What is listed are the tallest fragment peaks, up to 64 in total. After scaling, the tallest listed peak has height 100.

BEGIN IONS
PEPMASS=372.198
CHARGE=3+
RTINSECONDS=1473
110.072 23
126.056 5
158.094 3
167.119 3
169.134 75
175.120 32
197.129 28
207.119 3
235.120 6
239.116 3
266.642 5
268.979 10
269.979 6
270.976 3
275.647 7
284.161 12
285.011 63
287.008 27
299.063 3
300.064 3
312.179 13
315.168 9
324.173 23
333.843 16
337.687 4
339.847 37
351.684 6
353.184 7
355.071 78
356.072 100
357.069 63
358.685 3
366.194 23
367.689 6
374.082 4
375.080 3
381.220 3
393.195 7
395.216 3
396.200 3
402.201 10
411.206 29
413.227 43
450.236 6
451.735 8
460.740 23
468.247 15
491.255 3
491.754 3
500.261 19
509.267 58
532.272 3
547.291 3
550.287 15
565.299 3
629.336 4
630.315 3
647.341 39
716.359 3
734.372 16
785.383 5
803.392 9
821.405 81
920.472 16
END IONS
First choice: PPVSSPHTHR - secure
Elemental formula: C48H75N17O14
Bonds covered: 9 of 9
Protein match: Epidermal growth factor receptor kinase substrate 8-like protein 2 (EPS8L2, Q9H6S3)
Position in protein: 476-485
What each peak is:
  110.072 imm(H)
  158.094 y1-NH3
  167.119 a2
  169.134 int PV-CO
  175.120 y1
  197.129 int PV
  207.119 y3++
  235.120 int PH
  239.116 int HT
  266.642 y4-H2O++
  275.647 y4++
  284.161 int PVS
  312.179 y2
  315.168 y5-H2O++
  324.173 y5++
  339.847 y9+++
  351.684 b7++
  358.685 y6-H2O++
  366.194 parent-H2O+++
  367.689 y6++
  395.216 y3-H2O
  396.200 y3-NH3
  411.206 y7++
  413.227 y3
  450.236 b5-H2O
  451.735 y8-H2O++
  460.740 y8++
  468.247 b5
  500.261 y9-H2O++
  509.267 y9++
  532.272 y4-H2O
  547.291 b6-H2O
  550.287 y4
  565.299 b6
  630.315 y5-NH3
  647.341 y5
  716.359 y6-H2O
  734.372 y6
  821.405 y7
  920.472 y8

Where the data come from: This one is from Homo sapiens. Peptides were fragmented with HCD.